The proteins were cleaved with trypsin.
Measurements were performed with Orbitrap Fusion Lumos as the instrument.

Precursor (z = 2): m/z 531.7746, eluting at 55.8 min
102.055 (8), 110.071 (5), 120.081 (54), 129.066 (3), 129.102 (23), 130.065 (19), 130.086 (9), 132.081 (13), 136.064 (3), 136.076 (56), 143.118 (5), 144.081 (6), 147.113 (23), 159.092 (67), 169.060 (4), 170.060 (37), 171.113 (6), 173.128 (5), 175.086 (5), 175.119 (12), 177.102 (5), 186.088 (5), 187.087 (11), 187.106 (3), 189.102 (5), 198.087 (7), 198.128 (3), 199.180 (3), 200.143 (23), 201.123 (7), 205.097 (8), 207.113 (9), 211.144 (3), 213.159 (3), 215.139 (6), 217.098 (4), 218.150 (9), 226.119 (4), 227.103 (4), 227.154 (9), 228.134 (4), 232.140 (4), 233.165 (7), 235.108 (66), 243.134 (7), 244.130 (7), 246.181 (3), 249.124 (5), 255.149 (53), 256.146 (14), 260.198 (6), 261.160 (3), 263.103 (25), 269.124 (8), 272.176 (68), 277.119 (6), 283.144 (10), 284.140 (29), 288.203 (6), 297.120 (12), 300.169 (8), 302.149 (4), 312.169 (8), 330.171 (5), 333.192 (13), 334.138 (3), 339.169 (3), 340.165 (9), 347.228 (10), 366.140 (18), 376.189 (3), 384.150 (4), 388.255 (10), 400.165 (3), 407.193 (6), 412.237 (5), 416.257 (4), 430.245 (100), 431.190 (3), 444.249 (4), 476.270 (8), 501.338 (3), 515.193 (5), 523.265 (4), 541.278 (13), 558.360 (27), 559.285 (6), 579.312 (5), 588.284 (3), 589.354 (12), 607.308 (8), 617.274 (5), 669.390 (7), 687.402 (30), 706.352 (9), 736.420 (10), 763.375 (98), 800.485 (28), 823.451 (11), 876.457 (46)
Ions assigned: 102.06: Imm-E, 120.08: Imm-F, 129.10: y1-H2O, 130.09: y1-NH3, 147.11: y1, 159.09: Imm-W, 272.18: a2, 300.17: b2, 333.19: y2, 334.14: int. GFE, 430.25: y3, 431.19: int. GFEP, 541.28: y4-H2O, 559.29: y4, 706.35: y5, 763.38: y6, 876.46: y7
Top candidate: WLGFEPWK (confident, 99%)
Elemental formula: C55H71N11O11; Theoretical neutral mass: 1061.5335 Da; Intensity explained: 39%; Cleavages seen: 7 of 7; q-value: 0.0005; Observed mass: 1061.535 Da